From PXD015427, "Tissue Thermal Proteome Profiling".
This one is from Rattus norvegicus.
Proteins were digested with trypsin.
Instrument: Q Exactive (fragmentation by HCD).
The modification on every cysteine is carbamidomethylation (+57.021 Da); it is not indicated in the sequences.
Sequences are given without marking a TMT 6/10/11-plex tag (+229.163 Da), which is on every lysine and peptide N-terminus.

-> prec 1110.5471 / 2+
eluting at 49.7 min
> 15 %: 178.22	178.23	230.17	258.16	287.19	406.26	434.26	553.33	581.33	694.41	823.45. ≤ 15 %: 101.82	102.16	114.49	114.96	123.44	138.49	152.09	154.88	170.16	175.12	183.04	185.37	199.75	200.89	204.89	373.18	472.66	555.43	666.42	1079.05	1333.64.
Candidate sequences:
1. GFFIEPTVFSNVTDDM[Oxidation]R | very likely
Theoretical neutral mass: 2219.0772 Da | Precursor error: +1.1 ppm | Explained intensity: 60% | Bonds covered: 6 of 16 | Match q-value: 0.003 | Organism: Rattus norvegicus | Order not shown by the fragments: P6-M16
Marked peaks: y1 +R 175.12, b1 +G 287.19, b2 +F 434.26, b3 +F 581.33, b4 +I 694.41, b5 +E 823.45, y2-CH4SO 258.16, y3-CH4SO 373.18, y12-CH4SO 1333.64, a2 406.26, a3 553.33, a4 666.42, cleaved tag 230.17